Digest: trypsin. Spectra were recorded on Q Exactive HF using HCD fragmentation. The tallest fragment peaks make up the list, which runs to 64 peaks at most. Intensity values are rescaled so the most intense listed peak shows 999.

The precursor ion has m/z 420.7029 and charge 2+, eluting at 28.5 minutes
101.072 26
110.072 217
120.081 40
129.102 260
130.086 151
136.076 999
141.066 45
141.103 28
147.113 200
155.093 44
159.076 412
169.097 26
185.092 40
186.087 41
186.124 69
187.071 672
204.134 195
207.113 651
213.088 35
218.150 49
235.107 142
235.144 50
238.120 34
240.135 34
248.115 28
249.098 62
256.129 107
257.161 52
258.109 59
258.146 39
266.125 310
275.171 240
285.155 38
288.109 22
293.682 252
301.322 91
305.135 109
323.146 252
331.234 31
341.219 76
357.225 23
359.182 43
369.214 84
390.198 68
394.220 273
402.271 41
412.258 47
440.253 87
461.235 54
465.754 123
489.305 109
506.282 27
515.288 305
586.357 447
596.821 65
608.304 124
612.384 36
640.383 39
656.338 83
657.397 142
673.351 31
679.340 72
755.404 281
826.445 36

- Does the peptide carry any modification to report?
  No, none.

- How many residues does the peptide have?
  8 residues in total.

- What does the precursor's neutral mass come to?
  It comes to 839.391 Da, via (m/z − 1.00728) × 2.

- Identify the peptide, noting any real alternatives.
  HQGAGENK - 90%

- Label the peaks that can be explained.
  imm. Q 101.072, imm. H 110.072, y1-H2O 129.102, y1-NH3 130.086, y1 147.113, b2-H2O 248.115, b2-NH3 249.098, b2 266.125, b3-H2O 305.135, b3 323.146, y3 390.198

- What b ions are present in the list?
  b2 and b3.

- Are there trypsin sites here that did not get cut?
  None present.

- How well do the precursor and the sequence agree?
  The deviation from the calculated m/z of 420.7016 is +3.2 ppm.